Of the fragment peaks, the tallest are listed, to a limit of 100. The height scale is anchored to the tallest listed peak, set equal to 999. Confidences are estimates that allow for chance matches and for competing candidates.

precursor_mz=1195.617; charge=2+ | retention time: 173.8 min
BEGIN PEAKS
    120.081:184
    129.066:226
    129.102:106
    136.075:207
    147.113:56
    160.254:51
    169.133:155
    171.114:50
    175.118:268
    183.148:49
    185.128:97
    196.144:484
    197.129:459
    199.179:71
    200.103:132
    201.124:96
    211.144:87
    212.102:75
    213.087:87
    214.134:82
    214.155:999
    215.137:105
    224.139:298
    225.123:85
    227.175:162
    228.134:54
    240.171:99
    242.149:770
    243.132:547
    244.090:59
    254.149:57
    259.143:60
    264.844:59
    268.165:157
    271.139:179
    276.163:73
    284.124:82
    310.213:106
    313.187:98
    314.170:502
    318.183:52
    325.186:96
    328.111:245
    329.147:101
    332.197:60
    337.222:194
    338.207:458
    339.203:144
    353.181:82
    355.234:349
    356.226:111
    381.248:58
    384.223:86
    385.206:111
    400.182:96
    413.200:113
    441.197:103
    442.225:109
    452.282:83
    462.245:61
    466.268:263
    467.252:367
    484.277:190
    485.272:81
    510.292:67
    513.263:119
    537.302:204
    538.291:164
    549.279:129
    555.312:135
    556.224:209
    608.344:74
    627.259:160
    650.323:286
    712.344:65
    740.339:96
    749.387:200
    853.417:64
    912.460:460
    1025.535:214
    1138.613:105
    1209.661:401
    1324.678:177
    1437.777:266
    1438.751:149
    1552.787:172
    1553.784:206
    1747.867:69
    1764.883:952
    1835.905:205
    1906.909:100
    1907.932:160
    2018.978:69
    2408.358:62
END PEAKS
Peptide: QILEAAPDDIDALIYVTSWTR
Estimated probability: 0.99
Formula: C108H168N26O35
Calculated mass: 2389.2165 Da
Bonds covered: 18 of 20
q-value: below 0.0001
Species: Proteus mirabilis
Precursor neutral mass: 2389.219 Da
Order not shown by the fragments: Q1-I2, P7-D8
Annotation: a2 = 214.155; y15 = 1764.883; b2 = 242.149; internal LE = 243.132; internal LEA = 314.170; y7 = 912.460; b3-NH3 = 338.207; y10 = 1209.661; b4-NH3 = 467.252; b3 = 355.234; b2-H2O = 224.139; y5 = 650.323; y1 = 175.118; y12 = 1437.777; b4-H2O = 466.268; internal PDD = 328.111; y8 = 1025.535; internal PDDID = 556.224; immonium Y = 136.075; y13 isotope = 1553.784; y16 = 1835.905; b5-H2O = 537.302; y6 = 749.387; b3-H2O = 337.222; b4 = 484.277; y11 = 1324.678; y13 = 1552.787; b5-NH3 = 538.291; internal IL = 227.175; internal PDDIDA = 627.259; b5 = 555.312; y4 = 549.279; internal LEAA = 385.206; internal LE-CO = 215.137; y9 = 1138.613; internal PDDI = 441.197; internal AL = 185.128; internal VT = 201.124; internal PD = 213.087; b2-NH3 = 225.123; internal APD = 284.124; b6-H2O = 608.344; y2 = 276.163; internal IL-CO = 199.179; y15-NH3 = 1747.867; y18-NH3 = 2018.978; y3 = 462.245; y2-NH3 = 259.143

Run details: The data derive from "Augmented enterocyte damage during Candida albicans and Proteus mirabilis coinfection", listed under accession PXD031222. Species listed for the study: Candida albicans and Proteus mirabilis HI4320. Conditions of this sample: strain: HI4320; medium: KBM cell culture medium; treatment: none (unconditioned medium); time: 5 h. Digestion enzyme: trypsin. Recorded on Q Exactive HF.